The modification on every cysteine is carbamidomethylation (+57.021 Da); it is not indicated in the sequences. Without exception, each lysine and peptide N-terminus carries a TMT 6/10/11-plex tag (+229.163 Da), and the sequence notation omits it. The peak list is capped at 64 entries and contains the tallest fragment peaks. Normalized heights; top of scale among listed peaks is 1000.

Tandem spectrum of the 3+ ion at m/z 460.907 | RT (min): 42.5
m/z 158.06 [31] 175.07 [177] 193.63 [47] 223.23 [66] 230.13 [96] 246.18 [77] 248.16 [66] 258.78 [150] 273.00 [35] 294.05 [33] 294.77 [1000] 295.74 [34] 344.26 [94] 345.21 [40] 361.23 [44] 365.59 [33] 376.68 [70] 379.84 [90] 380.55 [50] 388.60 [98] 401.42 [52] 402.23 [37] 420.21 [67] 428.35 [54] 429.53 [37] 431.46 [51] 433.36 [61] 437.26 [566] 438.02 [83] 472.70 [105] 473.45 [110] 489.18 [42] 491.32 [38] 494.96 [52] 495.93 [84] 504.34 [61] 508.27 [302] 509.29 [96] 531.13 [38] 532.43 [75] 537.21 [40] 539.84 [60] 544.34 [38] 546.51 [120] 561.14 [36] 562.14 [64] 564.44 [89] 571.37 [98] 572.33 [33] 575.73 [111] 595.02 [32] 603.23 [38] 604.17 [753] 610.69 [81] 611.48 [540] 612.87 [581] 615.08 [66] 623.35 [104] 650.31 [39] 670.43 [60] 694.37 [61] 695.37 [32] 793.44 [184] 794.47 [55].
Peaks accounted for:
y1 +R: 175.07
y3 +FD: 437.26
y4 +A: 508.27
y5 +D: 623.35
y6 +A: 694.37
y7 +V: 793.44
b2 +RS: 473.45
b3 2+ +D: 294.77
b4 2+ +V: 344.26
b5 2+ +A: 379.84
b7 2+ +DA: 472.70
b8 2+ +F: 546.51
b9 2+ +D: 604.17
y3-NH3: 420.21
b3-NH3: 571.37
b4-NH3: 670.43
y4 13C: 509.29
b3-NH3 13C: 572.33
y6 13C: 695.37
y7 13C: 794.47
Best hit: RSDVADAFDR - 0.99
Modifications: only the fixed ones | Molecular formula: C55[13C]4H94N17[15N]O20 | Monoisotopic mass: 1379.6996 Da | Share of listed intensity explained: 54% | Backbone bonds with an ion: 8 of 9 | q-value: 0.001 | Precursor neutral mass: 1379.699 Da

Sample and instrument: The sample material stems from Pelagomonas calceolata. Sample details: strain: CCMP1756; material: cells; medium: Aquil synthetic seawater; mixed conditions: iron replete, deplete and resupply at high and low light, day and night, plus pooled reference; fraction: 10. The digesting enzyme was trypsin. Setup: LTQ Orbitrap Velos, CID. MS2 resolution: low (0.5 m/z tolerance).